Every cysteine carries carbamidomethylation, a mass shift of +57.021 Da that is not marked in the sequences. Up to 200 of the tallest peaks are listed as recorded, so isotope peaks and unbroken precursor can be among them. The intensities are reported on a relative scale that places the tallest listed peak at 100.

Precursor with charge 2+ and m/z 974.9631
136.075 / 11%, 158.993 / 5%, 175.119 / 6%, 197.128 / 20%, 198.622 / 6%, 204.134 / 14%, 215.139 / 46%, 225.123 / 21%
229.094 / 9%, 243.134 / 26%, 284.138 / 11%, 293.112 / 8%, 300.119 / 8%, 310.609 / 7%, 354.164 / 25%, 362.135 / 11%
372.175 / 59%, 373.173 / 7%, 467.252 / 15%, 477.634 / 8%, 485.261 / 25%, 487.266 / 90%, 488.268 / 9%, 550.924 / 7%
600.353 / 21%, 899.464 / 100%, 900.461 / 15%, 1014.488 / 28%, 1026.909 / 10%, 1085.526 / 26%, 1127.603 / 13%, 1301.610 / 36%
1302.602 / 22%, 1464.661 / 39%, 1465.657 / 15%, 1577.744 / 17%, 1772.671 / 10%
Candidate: EIEIYSEADPSDLPWGK
Confidence: 0.99
PTMs: none; Calculated monoisotopic mass: 1947.9102 Da; Intensity explained: 84%; Bonds covered: 10 of 16; Protein: Glyceraldehyde-3-phosphate dehydrogenase (gap, E6MEK7); Organism: Pseudoramibacter alactolyticus; Order not fixed by the main ion series: E1-I2, S6-E7, P10-D12, P14-W15, G16-K17
Peak labels: 136.08 Imm-Y; 204.13 y(2); 215.14 a(2); 225.12 b(2)-H2O; 243.13 b(2); 284.14 int PW; 300.12 int DPS; 354.16 b(3)-H2O; 372.18 b(3); 467.25 b(4)-H2O; 485.26 b(4); 487.27 y(4); 488.27 y(4) isotope; 600.35 y(5); 899.46 y(8); 900.46 y(8) isotope; 1014.49 y(9); 1085.53 y(10); 1301.61 y(12); 1302.60 y(12) isotope; 1464.66 y(13); 1465.66 y(13) isotope; 1577.74 y(14)

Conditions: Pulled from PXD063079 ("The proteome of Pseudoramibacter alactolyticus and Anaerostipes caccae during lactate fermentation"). The study covers Anaerostipes caccae and Pseudoramibacter alactolyticus. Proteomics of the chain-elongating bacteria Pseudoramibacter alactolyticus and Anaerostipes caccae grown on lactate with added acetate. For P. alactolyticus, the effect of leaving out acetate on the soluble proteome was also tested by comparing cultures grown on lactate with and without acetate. The sample: material: cells; time: mid-exponential phase. Digestion was done with trypsin. Instrument: Q Exactive, HCD.